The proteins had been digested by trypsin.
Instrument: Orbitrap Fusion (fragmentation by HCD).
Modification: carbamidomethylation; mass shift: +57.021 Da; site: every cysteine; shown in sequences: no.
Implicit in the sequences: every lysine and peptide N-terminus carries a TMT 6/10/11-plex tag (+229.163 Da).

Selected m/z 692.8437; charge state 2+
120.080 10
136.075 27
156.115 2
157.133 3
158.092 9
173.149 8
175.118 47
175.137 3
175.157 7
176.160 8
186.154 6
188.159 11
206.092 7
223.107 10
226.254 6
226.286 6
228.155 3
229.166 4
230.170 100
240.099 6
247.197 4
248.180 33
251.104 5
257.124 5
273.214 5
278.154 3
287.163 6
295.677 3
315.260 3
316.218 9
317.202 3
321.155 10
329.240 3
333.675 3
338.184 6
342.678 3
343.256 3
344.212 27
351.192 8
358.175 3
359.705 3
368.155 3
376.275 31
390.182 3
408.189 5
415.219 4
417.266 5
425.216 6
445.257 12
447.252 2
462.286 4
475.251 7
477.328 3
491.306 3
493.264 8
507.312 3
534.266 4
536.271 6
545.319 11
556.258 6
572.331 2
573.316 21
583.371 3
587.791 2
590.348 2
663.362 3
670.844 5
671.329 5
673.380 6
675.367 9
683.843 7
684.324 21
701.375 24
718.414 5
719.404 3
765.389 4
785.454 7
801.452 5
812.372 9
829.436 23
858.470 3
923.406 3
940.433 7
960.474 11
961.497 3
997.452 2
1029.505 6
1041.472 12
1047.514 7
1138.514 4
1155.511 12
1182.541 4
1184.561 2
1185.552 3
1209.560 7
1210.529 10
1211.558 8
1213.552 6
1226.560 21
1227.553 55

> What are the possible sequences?
NTQQQMSYR
How sure: 0.99

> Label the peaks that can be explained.
cleaved tag (230.170), y1 (175.118), b1 (344.212), imm Y (136.075), b4 (701.375), b5 (829.436), b3 (573.316), y5 (684.324), y8 (1041.472), b2 (445.257), b6 (960.474), a3 (545.319), y2-NH3 (321.155), y1-NH3 (158.092), y6 (812.372), a1 (316.218), y7 (940.433), b7 (1047.514), precursor-H2O^2 (683.843), b7-H2O (1029.505), y2 (338.184), y4 (556.258), a4 (673.380), y3 (425.216), y3-NH3 (408.189), a2 (417.266), int(TQQ) (358.175), y7-NH3 (923.406)

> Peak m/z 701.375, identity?
The ion b4 accounts for m/z 701.375: the first 4 residues (NTQQ), charge 1+.

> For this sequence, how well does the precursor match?
The theoretical value, m/z 692.8457, yields a relative error of -2.8 ppm.

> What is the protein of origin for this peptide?
BRISC complex subunit Abraxas 2 (ABRAXAS2, Q15018), residues 100 to 108.